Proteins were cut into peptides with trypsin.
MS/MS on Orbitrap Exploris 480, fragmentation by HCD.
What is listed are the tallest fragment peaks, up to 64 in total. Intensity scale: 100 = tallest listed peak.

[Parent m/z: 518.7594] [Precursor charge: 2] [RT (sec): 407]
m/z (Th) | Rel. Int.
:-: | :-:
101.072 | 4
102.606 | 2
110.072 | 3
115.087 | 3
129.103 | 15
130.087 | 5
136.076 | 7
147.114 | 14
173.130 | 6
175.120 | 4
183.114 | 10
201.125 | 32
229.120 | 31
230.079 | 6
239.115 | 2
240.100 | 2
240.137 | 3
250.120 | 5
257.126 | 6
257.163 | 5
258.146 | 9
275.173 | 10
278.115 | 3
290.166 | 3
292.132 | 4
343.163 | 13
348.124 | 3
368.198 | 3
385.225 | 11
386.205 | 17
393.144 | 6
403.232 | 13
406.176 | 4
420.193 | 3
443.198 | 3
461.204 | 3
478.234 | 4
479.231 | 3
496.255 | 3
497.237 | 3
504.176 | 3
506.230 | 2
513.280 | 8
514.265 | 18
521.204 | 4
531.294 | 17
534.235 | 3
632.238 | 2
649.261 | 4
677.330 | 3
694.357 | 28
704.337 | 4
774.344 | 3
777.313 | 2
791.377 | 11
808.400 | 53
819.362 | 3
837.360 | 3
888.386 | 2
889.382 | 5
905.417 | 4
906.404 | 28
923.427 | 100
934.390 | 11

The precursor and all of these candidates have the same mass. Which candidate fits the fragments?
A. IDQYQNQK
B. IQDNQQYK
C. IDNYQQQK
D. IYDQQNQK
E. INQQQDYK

C: IDNYQQQK. b and y ions matched in the spectrum: 5 for A, 2 for B, 10 for C, 3 for D and 2 for E.

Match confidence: confident
Peak assignments:
- 147.114: y1
- 275.173: y2
- 403.232: y3
- 531.294: y4
- 694.357: y5
- 808.400: y6
- 923.427: y7
- 229.120: b2
- 343.163: b3
- 506.230: b4
- 129.103: y1-H2O
- 130.087: y1-NH3
- 257.163: y2-H2O
- 258.146: y2-NH3
- 386.205: y3-NH3
- 513.280: y4-H2O
- 514.265: y4-NH3
- 677.330: y5-NH3
- 791.377: y6-NH3
- 905.417: y7-H2O
- 906.404: y7-NH3
- 201.125: a2
- 478.234: a4
- 230.079: internal DN
- 250.120: internal NY-CO
- 257.126: internal QQ
- 278.115: internal NY
- 292.132: internal YQ
- 393.144: internal DNY
- 406.176: internal NYQ
- 420.193: internal YQQ
- 521.204: internal DNYQ
- 534.235: internal NYQQ
- 101.072: immonium Q
- 136.076: immonium Y